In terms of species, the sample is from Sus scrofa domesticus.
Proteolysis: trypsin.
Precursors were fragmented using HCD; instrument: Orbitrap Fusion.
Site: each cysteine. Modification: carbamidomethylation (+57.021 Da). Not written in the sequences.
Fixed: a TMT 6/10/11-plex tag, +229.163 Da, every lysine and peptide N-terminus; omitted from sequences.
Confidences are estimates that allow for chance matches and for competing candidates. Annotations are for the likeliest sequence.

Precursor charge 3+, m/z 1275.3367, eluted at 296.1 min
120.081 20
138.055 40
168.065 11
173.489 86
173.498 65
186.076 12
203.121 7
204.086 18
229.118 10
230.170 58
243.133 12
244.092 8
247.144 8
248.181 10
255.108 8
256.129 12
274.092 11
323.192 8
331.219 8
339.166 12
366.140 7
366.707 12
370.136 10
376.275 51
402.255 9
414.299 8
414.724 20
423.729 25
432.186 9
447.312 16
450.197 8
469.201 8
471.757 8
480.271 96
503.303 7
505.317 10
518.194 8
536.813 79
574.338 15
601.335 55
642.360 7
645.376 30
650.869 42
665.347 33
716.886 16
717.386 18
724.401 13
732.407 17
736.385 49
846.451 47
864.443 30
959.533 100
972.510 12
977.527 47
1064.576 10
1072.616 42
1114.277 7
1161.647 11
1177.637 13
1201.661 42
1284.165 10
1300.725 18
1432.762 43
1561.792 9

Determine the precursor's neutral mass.
Multiplying (m/z − 1.00728) by 3 gives a neutral mass of 3822.988 Da.

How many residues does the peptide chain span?
Residues: 32.

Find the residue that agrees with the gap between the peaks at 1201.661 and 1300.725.
Gap 99.064: valine (V), residue mass 99.068.

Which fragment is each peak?
120.081	F immonium
229.118	int(EV)
230.170	intact tag
243.133	int(IE)
247.144	int(VF)
256.129	int(PGT)
331.219	b1
376.275	y1
402.255	b2
503.303	b3
505.317	y2
574.338	b4
645.376	b5
665.347	y3
716.886	y11^2
717.386	y11^2 isotope
732.407	b6
736.385	y4
846.451	b7
864.443	y5
959.533	b8
977.527	y6
1072.616	b9
1177.637	y8
1201.661	b10
1300.725	b11
1432.762	y11

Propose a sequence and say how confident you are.
1. TATAASNLIEVFVDGQSVMVEPGTTVLQACEK	firm

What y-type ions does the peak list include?
y1, y2, y3, y4, y5, y6, y8 and y11.

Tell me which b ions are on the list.
b1, b2, b3, b4, b5, b6, b7, b8, b9, b10 and b11.

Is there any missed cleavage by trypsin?
Missed sites: 0.

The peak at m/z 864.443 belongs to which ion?
At m/z 864.443 the ion is y5, which denotes the last 5 residues (QACEK), charge 1+.